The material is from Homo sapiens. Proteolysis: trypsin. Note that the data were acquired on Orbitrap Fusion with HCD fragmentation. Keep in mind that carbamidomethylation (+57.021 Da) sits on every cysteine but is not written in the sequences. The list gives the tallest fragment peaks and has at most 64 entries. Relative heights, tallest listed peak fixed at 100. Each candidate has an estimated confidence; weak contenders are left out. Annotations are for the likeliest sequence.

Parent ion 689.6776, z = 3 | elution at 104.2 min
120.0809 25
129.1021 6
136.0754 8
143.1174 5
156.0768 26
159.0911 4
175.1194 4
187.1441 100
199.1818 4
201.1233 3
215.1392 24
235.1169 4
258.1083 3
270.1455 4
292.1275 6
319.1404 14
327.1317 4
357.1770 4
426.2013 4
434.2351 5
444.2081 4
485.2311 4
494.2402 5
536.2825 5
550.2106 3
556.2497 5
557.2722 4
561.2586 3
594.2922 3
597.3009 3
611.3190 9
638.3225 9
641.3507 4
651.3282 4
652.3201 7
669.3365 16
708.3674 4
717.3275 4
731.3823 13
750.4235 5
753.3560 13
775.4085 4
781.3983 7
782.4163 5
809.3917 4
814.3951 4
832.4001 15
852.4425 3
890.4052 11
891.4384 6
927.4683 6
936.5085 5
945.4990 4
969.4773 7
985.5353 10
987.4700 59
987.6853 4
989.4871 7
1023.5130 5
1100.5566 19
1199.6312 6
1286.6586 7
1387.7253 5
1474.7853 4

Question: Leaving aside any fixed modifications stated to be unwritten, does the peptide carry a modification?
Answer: No, none to report.

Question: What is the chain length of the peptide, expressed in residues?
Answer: Length: 19 residues.

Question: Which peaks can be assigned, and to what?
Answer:
* 156.0768 = y1
* 319.1404 = y2
* 652.3201 = y5
* 753.3560 = y6
* 890.4052 = y7
* 987.4700 = y8
* 494.2402 = y8^2
* 1100.5566 = y9
* 1199.6312 = y10
* 1286.6586 = y11
* 1387.7253 = y12
* 781.3983 = y14^2
* 215.1392 = b2
* 708.3674 = b14^2
* 485.2311 = y8-18^2
* 809.3917 = b16-18^2
* 187.1441 = a2
* 201.1233 = int LS
* 556.2497 = int PHTGY
* 669.3365 = int PHTGYI
* 120.0809 = Imm-F
* 136.0754 = Imm-Y

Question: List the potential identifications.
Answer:
#1 TLSGFSSTSVLPHTGYIYH, firm